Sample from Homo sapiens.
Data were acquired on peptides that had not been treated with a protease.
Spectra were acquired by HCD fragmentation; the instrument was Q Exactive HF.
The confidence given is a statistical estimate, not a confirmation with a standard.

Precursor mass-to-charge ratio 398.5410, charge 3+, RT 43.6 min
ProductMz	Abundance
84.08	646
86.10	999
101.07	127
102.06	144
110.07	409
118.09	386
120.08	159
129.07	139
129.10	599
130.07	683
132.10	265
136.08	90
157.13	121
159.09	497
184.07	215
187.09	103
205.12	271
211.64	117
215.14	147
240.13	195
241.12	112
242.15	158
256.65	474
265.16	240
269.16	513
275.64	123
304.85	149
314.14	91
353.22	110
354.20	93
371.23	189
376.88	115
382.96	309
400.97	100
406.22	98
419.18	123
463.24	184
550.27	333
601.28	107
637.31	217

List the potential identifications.
KELWSSGHHL
Assignment confidence: firm, 99%

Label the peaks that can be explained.
immonium K-NH3 (84.08); immonium L/I (86.10); immonium E (102.06); immonium H (110.07); y1 (132.10); immonium W (159.09); b2-H2O (240.13); b2-NH3 (241.12); y2 (269.16); y5++ (275.64); b3-H2O (353.22); b3-NH3 (354.20); b3 (371.23); y3 (406.22); int SGHH (419.18); y4 (463.24); y5 (550.27); y6 (637.31)

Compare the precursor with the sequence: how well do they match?
Theoretical m/z 398.5402; mass error +1.9 ppm.

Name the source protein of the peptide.
WD repeat-containing protein 55 (WDR55, Q9H6Y2), residues 75 to 84.

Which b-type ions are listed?
b3.

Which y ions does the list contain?
y1, y2, y3, y4, y5 and y6.